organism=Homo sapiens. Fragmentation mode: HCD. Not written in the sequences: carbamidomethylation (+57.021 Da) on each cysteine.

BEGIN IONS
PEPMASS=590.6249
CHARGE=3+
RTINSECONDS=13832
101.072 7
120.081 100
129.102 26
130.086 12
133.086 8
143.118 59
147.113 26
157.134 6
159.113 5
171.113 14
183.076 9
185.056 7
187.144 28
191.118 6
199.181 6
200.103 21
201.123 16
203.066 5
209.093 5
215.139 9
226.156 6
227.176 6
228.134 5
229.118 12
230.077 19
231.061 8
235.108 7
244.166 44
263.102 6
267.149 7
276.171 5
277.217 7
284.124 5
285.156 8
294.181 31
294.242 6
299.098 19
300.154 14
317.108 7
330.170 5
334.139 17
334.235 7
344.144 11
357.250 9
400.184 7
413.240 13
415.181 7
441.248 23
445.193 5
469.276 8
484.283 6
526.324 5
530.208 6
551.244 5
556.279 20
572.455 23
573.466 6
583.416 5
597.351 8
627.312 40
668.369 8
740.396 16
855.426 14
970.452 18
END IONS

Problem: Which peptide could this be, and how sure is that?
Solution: GLNDSVTLDDLADFFK - confident

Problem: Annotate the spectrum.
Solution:
m/z 120.08: Imm-F
m/z 129.10: y1-H2O
m/z 130.09: y1-NH3
m/z 143.12: a2
m/z 147.11: y1
m/z 171.11: b2
m/z 185.06: internal-DS-H2O
m/z 187.14: internal-TL-CO
m/z 201.12: internal-VT
m/z 203.07: internal-DS
m/z 215.14: internal-TL
m/z 228.13: internal-LN
m/z 229.12: internal-LD
m/z 230.08: internal-ND
m/z 231.06: internal-DD
m/z 235.11: internal-DF-CO
m/z 263.10: internal-DF
m/z 267.15: b3-H2O
m/z 276.17: y2-H2O
m/z 285.16: b3
m/z 294.18: y2
m/z 299.10: internal-NDS-H2O
m/z 300.15: internal-DLA
m/z 317.11: internal-NDS
m/z 334.14: internal-ADF
m/z 344.14: internal-LDD
m/z 400.18: b4
m/z 415.18: internal-DDLA
m/z 441.25: y3
m/z 445.19: internal-TLDD
m/z 556.28: y4
m/z 627.31: y5
m/z 740.40: y6
m/z 855.43: y7
m/z 970.45: y8

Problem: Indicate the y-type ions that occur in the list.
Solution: y1, y2, y3, y4, y5, y6, y7 and y8.

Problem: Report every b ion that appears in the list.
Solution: b2, b3 and b4.

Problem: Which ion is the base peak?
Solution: m/z 120.081 = Imm-F; the immonium ion of phenylalanine.